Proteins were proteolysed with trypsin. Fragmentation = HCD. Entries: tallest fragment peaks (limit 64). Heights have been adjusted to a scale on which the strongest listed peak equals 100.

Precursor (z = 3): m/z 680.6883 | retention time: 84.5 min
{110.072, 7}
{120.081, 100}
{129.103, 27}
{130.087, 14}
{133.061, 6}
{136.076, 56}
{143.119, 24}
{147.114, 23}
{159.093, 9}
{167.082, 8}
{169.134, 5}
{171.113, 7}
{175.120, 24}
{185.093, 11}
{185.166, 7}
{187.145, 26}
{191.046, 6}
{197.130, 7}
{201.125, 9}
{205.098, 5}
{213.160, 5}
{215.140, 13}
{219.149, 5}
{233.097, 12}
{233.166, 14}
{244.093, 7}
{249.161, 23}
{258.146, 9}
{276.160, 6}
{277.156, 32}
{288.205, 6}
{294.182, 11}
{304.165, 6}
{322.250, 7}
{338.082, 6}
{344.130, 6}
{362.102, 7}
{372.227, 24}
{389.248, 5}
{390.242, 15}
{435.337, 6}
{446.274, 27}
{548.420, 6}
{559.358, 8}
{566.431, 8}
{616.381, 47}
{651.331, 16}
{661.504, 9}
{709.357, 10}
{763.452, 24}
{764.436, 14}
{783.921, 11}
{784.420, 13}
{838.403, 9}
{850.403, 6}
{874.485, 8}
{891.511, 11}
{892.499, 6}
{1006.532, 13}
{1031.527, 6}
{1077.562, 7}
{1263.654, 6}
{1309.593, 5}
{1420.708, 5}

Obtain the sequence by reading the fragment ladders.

Precursor neutral mass is 2039.043 Da (m/z 680.6883, charge state 3+).

y ladder from the C-terminus, baseline water + proton = 19.018:
y1 175.120: +156.102 = R
y2 288.205: +113.085 = L/I
y3 389.248: +101.043 = T
y4 446.274: +57.026 = G
y5 559.358: +113.084 = L/I
y6 616.381: +57.023 = G
y7 763.452: +147.071 = F
y8 891.511: +128.059 = Q
y9 1006.532: +115.021 = D
y10 1077.562: +71.030 = A
y ion 1420.708: +343.146 = a gap, left open
Difference between MH+ and the last y ion: 619.34 = a gap, left open

b ladder as read from the N-terminus, with a proton (1.007) as the base:
b2 277.156: +276.149 = a gap that could be L/I + Y
b3 390.242: +113.086 = L/I
b ion 850.403: +460.161 = a gap, left open

Between the cleavages of b 390.242 and y 1420.708, by the precursor mass: 230.11 = a gap that could be E + T, or M + V
Between the cleavages of b 850.403 and y 1420.708, by the precursor mass: 230.05 = perhaps D + D
Between the cleavages of b 850.403 and y 1077.562, by the precursor mass: 113.09 = L/I

These singly charged ions give only part of the sequence: <276.149>L<230.11><230.05>LADQFGLGTLR. L = Leu or Ile.

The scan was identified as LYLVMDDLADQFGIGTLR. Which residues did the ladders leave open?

Gap 276.149 -> LY (276.147)
Gap 230.11 -> VM (230.109)
Gap 230.05 -> DD (230.054)
Total: 2039.040 Da calculated, 2039.043 Da from the precursor.

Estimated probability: 99%
Fragment ions: imm(F) at 120.081, imm(Y) at 136.076, internal GI-CO at 143.119, internal GI at 171.113, y1 at 175.120, internal LV-CO at 185.166, internal TL-CO at 187.145, internal TL-H2O at 197.130, internal FG at 205.098, internal LV at 213.160, internal TL at 215.140, internal DQ at 244.093, a2 at 249.161, b2 at 277.156, y2 at 288.205, internal MDD at 362.102, b3-H2O at 372.227, y3 at 389.248, b3 at 390.242, y4 at 446.274, y5 at 559.358, y6 at 616.381, y7 at 763.452, b7 at 850.403, y8-NH3 at 874.485, y8 at 891.511, y9 at 1006.532, y10 at 1077.562, y13 at 1420.708